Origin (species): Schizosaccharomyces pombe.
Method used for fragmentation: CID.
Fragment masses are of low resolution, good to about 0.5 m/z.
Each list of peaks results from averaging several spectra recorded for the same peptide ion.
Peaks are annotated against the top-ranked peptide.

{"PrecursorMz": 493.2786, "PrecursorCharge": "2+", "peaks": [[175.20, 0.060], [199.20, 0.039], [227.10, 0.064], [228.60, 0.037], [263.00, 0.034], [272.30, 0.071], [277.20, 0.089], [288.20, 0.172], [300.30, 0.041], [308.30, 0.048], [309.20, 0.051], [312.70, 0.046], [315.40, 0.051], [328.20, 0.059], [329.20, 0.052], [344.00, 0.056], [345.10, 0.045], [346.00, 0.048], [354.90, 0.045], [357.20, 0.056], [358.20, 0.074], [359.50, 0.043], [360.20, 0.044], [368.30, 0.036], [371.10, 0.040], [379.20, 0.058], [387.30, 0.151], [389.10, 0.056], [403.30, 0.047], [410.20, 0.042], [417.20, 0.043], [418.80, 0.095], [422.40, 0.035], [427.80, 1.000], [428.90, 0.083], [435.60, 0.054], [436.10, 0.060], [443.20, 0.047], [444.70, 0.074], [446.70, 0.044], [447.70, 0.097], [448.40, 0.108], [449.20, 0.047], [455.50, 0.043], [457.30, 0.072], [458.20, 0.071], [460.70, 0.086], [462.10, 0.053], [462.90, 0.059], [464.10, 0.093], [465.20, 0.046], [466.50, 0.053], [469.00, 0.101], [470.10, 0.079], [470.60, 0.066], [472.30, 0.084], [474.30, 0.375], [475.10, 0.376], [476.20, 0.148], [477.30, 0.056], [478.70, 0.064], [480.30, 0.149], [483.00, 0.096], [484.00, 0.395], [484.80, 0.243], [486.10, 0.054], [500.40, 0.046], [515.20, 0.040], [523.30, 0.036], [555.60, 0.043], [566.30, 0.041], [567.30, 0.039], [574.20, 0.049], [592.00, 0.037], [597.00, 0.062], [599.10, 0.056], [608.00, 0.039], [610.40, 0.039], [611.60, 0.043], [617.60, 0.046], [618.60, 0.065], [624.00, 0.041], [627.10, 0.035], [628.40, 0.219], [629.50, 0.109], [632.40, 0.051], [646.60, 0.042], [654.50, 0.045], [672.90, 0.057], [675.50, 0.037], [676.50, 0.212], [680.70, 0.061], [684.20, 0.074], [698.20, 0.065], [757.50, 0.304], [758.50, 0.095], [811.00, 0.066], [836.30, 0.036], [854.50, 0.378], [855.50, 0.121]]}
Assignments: y1 (175.20); y2 (288.20); y3 (387.30); y4 (500.40); y5 (628.40); y6 (757.50); y7 (854.50); y7^2+ (427.80); b3 (358.20); b4 (486.10); y7-H2O^2+ (418.80); prec-H2O^2+ (484.00); y5 13C (629.50); y6 13C (758.50); y7 13C (855.50)
Candidate sequences:
1. MPEQLVLR [99%]
PTMs: none
Elemental formula: C43H76N12O12S
Intensity explained: 36%